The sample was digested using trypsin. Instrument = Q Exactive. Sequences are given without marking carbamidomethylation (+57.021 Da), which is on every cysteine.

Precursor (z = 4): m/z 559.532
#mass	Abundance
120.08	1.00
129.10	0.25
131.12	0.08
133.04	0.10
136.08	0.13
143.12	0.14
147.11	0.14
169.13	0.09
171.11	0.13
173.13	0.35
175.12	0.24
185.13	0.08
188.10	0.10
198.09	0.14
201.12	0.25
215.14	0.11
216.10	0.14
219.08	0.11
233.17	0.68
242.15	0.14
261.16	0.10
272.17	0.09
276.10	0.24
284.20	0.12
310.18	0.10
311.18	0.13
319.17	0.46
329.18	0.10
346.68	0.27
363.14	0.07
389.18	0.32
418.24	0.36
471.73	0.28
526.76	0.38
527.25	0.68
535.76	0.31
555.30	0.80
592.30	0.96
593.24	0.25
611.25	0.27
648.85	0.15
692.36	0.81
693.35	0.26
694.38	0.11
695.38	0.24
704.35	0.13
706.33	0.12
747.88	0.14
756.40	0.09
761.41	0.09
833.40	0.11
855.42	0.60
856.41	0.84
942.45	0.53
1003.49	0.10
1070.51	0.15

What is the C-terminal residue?
Arginine (R).

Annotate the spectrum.
175.12 -> y1, 319.17 -> y3, 418.24 -> y4, 555.30 -> y5, 692.36 -> y6, 346.68 -> y6(2+), 855.42 -> y7, 942.45 -> y8, 471.73 -> y8(2+), 1070.51 -> y9, 535.76 -> y9(2+), 592.30 -> y10(2+), 648.85 -> y11(2+), 756.40 -> y13(2+), 216.10 -> b2, 363.14 -> b3, 611.25 -> b5, 526.76 -> y9-18(2+), 527.25 -> y9-17(2+), 747.88 -> y13-17(2+), 198.09 -> b2-18, 593.24 -> b5-18, 706.33 -> b6-18, 188.10 -> a2, 173.13 -> int(SL-28), 201.12 -> int(SL), 215.14 -> int(TL), 242.15 -> int(LQ), 329.18 -> int(LQS), 120.08 -> Imm-F, 136.08 -> Imm-Y

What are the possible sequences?
* NTM[Oxidation]FTLQSLLQSYHHVSGR	99%

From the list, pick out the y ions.
y1, y3, y4, y5, y6, y7, y8, y9, y10, y11 and y13.